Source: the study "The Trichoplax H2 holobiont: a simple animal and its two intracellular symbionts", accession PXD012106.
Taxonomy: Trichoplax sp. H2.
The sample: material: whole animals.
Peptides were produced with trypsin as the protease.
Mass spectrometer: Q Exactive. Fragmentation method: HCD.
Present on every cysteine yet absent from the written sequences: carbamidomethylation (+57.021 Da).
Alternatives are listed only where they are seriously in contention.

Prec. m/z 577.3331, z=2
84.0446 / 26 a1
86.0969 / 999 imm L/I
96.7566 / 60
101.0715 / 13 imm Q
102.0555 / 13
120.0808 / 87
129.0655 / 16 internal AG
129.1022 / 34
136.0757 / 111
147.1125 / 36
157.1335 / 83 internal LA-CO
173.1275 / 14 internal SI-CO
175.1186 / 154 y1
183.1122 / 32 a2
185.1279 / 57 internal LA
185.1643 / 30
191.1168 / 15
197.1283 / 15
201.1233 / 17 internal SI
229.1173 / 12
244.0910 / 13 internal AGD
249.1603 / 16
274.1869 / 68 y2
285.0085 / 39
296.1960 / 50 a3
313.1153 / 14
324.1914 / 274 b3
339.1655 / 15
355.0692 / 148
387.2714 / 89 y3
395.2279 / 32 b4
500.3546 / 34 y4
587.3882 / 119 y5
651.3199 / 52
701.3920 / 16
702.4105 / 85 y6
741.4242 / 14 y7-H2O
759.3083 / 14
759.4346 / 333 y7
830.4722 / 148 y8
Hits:
* [-17.0265]-QVLAGDSIIVR	firm
PTMs: cyclisation to pyroglutamate on the N-terminus
Matched intensity: 79%
Cleavages seen: 8 of 10
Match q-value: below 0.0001
Protein match: Staphylococcal nuclease domain-containing protein 1 (TRIADDRAFT_49990, B3RRQ5)